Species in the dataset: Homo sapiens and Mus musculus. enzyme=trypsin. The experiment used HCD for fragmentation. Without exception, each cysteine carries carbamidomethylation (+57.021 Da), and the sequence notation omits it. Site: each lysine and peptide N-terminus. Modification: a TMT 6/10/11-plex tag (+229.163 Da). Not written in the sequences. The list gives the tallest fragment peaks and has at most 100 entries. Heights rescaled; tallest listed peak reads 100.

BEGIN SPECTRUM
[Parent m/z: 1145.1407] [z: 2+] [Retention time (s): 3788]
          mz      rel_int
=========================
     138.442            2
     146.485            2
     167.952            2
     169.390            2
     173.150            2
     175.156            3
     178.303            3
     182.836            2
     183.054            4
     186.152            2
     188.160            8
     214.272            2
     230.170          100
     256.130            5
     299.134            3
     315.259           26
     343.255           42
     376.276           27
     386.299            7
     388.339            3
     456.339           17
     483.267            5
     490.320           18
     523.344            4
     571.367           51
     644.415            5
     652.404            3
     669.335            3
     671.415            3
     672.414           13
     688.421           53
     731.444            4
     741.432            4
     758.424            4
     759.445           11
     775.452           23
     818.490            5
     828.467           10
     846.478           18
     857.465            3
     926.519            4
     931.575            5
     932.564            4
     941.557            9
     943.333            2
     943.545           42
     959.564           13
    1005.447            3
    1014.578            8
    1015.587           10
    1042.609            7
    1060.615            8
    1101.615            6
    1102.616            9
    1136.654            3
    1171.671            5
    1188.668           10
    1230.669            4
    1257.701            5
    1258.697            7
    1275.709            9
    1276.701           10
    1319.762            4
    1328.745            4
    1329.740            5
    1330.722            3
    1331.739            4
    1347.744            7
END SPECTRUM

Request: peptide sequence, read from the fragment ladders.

The 2+ precursor at m/z 1145.1407 corresponds to a neutral mass of 2288.267 Da.

y ions in order from the C-terminus, measured from water plus a proton (19.018):
y1 376.276: +357.258 = K(+229.16)
y2 490.320: +114.044 = N
y4 688.421: +198.101 = maybe P + T; order not shown
y5 775.452: +87.031 = S
y7 943.545: +168.093 = maybe A + P; order not shown
y8 1014.578: +71.033 = A
y9 1101.615: +87.037 = S
y11 1330.722: +229.107 = maybe Q + T; order not shown
What remains between the final y ion and the whole peptide (MH+)? 958.55 = an unread stretch

For the b series, read from the N-terminus and start from a proton (1.007):
b1 343.255: +342.248 = L/I with the terminal +229.16
b2 456.339: +113.084 = L/I
b3 571.367: +115.028 = D
b4 672.414: +101.047 = T
b5 759.445: +87.031 = S
b6 846.478: +87.033 = S
b7 959.564: +113.086 = L/I
b8 1060.615: +101.051 = T
b9 1188.668: +128.053 = Q
b10 1275.709: +87.041 = S

These steps get as far as LLDTSSLTQSA[168.093]S[198.101]NK, leaving the gaps open. Leu and Ile weigh the same, so both are written L.

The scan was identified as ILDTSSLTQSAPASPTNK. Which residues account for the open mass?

PA weighs 168.090, for the gap of 168.093.
PT weighs 198.100, for the gap of 198.101.
Whole peptide: calculated 2288.263 Da, measured 2288.267.

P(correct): 0.99
Matched peaks:
ion	m/z
tag ion	230.170
y4	688.421
b3	571.367
b1	343.255
y7	943.545
y1	376.276
a1	315.259
y5	775.452
y2	490.320
b6	846.478
b2	456.339
b4	672.414
b7	959.564
b5	759.445
y8 13C	1015.587
b6-18	828.467
b9	1188.668
b10	1275.709
b7-18	941.557
b8	1060.615
y8	1014.578
b10-18 13C	1258.697
b8-18	1042.609
y9	1101.615
internal SAP	256.130
b10-18	1257.701
b5-18	741.432
y7-17	926.519
y5-17	758.424
y11	1330.722